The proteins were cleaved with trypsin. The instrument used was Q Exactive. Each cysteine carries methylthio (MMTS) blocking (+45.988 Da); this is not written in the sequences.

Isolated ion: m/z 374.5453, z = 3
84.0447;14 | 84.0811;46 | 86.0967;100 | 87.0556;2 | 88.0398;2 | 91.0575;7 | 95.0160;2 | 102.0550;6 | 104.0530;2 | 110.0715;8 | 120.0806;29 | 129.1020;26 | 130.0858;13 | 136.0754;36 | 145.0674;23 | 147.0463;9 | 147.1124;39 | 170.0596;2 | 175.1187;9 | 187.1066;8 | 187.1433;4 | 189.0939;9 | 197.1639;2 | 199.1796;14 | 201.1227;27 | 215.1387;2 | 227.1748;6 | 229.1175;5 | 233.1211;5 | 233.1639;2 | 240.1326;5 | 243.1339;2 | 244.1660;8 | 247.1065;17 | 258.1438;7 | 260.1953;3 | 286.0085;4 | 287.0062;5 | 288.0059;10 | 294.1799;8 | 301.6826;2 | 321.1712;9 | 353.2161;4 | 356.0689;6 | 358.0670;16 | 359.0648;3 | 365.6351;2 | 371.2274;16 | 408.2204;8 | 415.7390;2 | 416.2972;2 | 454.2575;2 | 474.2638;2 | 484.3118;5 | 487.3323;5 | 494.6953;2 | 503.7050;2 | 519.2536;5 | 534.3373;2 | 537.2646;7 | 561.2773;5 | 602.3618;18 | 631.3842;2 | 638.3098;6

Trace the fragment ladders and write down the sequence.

Precursor (3+) at m/z 374.5453: neutral mass 1120.614 Da.

y series read C-terminus first; origin at water plus a proton (19.018):
y1 147.1124: +128.0946 = K
y2 294.1799: +147.0675 = F
y3 408.2204: +114.0405 = N
y4 537.2646: +129.0442 = E
y5 638.3098: +101.0452 = T
From the final y ion to the full peptide (MH+): 483.31 = a gap that this step does not resolve

b ions read from the N-terminal end; the starting point is a proton (1.007):
b2 258.1438: +257.1365 = maybe E + K, or R + T; order not shown
b3 371.2274: +113.0836 = L/I
b4 484.3118: +113.0844 = L/I

Result: {257.1365}LLTENFK, incomplete where a mass is shown. Each L may be isoleucine.

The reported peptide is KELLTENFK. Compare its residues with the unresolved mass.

KE accounts for the 257.1365 gap (calc. 257.138).
Total: 1120.613 Da calculated, 1120.614 Da from the precursor.

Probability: 99%
Peaks accounted for: 84.0447 E-H2O immonium; 84.0811 K-NH3 immonium; 86.0967 L/I immonium; 87.0556 N immonium; 102.0550 E immonium; 120.0806 F immonium; 129.1020 y1-H2O; 130.0858 y1-NH3; 147.1124 y1; 240.1326 b2-H2O; 258.1438 b2; 294.1799 y2; 353.2161 b3-H2O; 371.2274 b3; 408.2204 y3; 484.3118 b4; 519.2536 y4-H2O; 537.2646 y4; 638.3098 y5